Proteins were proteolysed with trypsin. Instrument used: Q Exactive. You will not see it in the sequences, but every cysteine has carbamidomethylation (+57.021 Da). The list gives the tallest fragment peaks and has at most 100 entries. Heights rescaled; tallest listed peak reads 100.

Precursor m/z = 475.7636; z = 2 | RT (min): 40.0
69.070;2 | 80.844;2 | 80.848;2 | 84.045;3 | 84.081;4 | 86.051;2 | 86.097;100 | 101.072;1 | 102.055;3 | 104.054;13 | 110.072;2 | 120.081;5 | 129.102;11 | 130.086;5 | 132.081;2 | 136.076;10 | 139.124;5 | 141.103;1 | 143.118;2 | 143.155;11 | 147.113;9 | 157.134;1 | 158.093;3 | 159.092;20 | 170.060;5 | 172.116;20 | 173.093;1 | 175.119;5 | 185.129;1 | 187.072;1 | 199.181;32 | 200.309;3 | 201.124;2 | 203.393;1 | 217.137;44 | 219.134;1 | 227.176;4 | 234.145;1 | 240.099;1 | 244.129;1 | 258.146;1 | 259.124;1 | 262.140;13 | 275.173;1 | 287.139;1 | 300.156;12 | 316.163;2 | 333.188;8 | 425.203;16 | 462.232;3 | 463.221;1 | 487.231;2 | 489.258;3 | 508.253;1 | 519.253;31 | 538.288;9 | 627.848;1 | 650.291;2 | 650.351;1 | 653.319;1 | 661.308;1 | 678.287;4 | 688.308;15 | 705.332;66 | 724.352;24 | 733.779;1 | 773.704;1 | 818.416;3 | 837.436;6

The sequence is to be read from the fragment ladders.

In neutral form, the 2+ precursor at m/z 475.7636 has a mass of 949.513 Da.

y ladder, read from the C-terminal end, beginning with water plus a proton (19.018):
y1 147.113: +128.095 = K
y2 262.140: +115.027 = D
y3 425.203: +163.063 = Y
y4 538.288: +113.085 = L/I
y5 653.319: +115.031 = D
y6 724.352: +71.033 = A
y7 837.436: +113.084 = L/I
End of the y ladder to MH+: 113.08 = L/I

Result: IIADIYDK, 949.512 Da (calculated). The masses do not tell L from I, so that choice is not read from the ladders.

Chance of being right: 99%
Fragment ions: 84.081 (imm K-NH3); 86.097 (imm L/I); 129.102 (y1-H2O); 130.086 (y1-NH3); 136.076 (imm Y); 147.113 (y1); 157.134 (internal-IA-CO); 185.129 (internal-IA); 187.072 (internal-AD); 199.181 (a2); 227.176 (b2); 244.129 (y2-H2O); 262.140 (y2); 300.156 (internal-IAD); 425.203 (y3); 463.221 (internal-ADIY); 538.288 (y4); 653.319 (y5); 724.352 (y6); 837.436 (y7)
Another precursor seems to contribute: MIWGETGR/2 at m/z 475.23, with 175.119 (y1); 333.188 (y3); 462.232 (y4); 519.253 (y5); 705.332 (y6); 818.416 (y7)